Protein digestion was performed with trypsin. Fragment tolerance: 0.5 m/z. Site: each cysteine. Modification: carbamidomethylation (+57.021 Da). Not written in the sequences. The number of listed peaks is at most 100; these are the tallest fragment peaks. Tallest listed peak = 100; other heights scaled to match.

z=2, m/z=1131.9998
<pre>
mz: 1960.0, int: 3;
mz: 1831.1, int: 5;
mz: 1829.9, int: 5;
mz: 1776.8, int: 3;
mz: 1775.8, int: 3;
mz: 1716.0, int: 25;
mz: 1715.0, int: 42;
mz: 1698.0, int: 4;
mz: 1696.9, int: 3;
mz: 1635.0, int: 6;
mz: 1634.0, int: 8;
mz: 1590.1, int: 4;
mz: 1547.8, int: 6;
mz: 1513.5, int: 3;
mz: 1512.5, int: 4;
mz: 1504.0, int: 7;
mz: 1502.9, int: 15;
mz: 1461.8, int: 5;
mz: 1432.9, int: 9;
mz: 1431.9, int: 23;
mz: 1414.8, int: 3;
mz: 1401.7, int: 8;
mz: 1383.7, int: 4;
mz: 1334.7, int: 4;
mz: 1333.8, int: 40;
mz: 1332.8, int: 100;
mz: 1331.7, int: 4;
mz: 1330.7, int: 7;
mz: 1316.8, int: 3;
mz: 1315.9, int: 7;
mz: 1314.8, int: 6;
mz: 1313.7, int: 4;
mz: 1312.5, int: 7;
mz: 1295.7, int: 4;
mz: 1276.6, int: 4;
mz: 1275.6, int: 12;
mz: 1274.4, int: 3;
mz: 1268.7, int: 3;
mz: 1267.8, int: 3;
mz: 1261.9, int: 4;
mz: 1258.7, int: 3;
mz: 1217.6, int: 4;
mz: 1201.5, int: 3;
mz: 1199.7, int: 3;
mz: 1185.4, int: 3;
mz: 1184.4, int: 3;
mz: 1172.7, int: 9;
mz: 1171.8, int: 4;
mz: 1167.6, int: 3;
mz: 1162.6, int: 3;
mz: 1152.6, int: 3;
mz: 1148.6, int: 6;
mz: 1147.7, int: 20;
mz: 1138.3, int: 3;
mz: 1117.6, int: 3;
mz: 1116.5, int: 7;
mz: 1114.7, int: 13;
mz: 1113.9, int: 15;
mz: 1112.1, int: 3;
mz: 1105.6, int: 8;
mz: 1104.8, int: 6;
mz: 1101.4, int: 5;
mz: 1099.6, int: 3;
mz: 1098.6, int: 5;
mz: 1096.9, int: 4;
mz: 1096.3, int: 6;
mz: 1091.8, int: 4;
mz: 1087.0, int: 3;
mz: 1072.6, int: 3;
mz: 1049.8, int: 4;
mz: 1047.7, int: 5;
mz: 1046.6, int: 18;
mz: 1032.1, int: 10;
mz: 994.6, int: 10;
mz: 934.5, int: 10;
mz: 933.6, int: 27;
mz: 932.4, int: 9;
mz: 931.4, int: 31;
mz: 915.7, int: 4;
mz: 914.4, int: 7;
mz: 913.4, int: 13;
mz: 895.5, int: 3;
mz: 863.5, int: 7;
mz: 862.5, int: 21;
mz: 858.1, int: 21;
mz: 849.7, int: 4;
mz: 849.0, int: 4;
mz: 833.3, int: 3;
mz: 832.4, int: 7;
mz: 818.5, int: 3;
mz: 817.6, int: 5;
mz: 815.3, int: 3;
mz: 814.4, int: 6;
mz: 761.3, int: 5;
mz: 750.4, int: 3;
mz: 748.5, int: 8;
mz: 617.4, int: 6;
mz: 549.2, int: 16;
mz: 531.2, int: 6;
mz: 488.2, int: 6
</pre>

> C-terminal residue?
Arginine, written R.

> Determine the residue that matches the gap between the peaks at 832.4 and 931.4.
The residue matching the gap of 99.0 is valine (V), residue mass 99.1.

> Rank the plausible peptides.
CDGTDPDAVGQTLANMEALER
Conf.: 0.99

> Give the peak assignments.
488.2 [y4], 531.2 [b5-H2O], 549.2 [b5], 617.4 [y5], 748.5 [y6], 761.3 [b7], 814.4 [b8-H2O], 815.3 [b8-H2O M+1], 832.4 [b8], 833.3 [b8 M+1], 858.1 [y16++], 862.5 [y7], 863.5 [y7 M+1], 913.4 [b9-H2O], 931.4 [b9], 932.4 [b9 M+1], 933.6 [y8], 934.5 [y8 M+1], 994.6 [y19++], 1046.6 [y9], 1047.7 [y9 M+1], 1098.6 [b11-H2O], 1116.5 [b11], 1117.6 [b11 M+1], 1147.7 [y10], 1148.6 [y10 M+1], 1199.7 [b12-H2O], 1217.6 [b12], 1258.7 [y11-NH3], 1275.6 [y11], 1276.6 [y11 M+1], 1314.8 [y12-H2O], 1330.7 [b13], 1331.7 [b13 M+1], 1332.8 [y12], 1333.8 [y12 M+1], 1383.7 [b14-H2O], 1401.7 [b14], 1414.8 [y13-NH3], 1431.9 [y13], 1432.9 [y13 M+1], 1502.9 [y14], 1504.0 [y14 M+1], 1696.9 [y16-H2O], 1698.0 [y16-NH3], 1715.0 [y16], 1716.0 [y16 M+1], 1775.8 [b17], 1776.8 [b17 M+1], 1829.9 [y17], 1831.1 [y17 M+1], 1960.0 [b19]

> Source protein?
Glutamyl-tRNA reductase (HemA, Q9FPR7), residues 486 to 506.

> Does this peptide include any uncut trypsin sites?
Zero.

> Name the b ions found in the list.
b5, b7, b8, b9, b11, b12, b13, b14, b17 and b19.

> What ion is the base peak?
What appears at m/z 1332.8 is y12, namely the last 12 residues (GQTLANMEALER), charge 1+.